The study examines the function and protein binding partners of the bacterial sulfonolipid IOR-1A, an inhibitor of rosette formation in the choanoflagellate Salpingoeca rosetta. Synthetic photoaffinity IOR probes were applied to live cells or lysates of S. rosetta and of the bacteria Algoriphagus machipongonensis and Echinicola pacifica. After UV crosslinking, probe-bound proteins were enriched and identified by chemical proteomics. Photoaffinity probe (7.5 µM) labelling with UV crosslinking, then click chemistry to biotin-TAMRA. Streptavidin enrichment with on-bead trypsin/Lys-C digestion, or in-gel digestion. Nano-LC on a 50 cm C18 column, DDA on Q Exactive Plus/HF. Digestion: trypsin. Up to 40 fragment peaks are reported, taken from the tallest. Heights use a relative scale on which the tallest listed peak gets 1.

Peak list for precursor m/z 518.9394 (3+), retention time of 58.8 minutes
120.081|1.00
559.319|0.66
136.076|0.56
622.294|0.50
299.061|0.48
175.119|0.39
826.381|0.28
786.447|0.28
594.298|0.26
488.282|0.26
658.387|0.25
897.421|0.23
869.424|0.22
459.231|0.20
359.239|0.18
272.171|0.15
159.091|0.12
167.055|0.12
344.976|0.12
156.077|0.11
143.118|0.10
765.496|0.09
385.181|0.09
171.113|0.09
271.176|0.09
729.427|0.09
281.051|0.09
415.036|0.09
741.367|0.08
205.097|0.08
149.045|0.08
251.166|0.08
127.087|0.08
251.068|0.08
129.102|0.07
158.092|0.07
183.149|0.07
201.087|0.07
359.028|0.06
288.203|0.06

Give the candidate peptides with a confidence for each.
RSGTGYFGAVAEALR - 99%

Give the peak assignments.
120.081 = imm. F, 559.319 = y5, 136.076 = imm. Y, 622.294 = b6, 175.119 = y1, 826.381 = b8, 786.447 = y8, 594.298 = a6, 488.282 = y4, 658.387 = y6, 897.421 = b9, 869.424 = a9, 459.231 = b5, 359.239 = y3, 143.118 = int. AV-CO, 385.181 = b7++, 171.113 = int. AV, 271.176 = y2-NH3, 729.427 = y7, 205.097 = int. FG, 158.092 = y1-NH3, 201.087 = int. AE, 288.203 = y2

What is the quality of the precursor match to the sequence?
From the calculated m/z, 518.9390, an error of +0.9 ppm follows.

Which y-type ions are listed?
y1, y2, y3, y4, y5, y6, y7 and y8.

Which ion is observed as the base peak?
m/z 120.081 is labelled imm. F, which refers to the immonium ion of phenylalanine.

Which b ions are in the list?
b5, b6, b7, b8 and b9.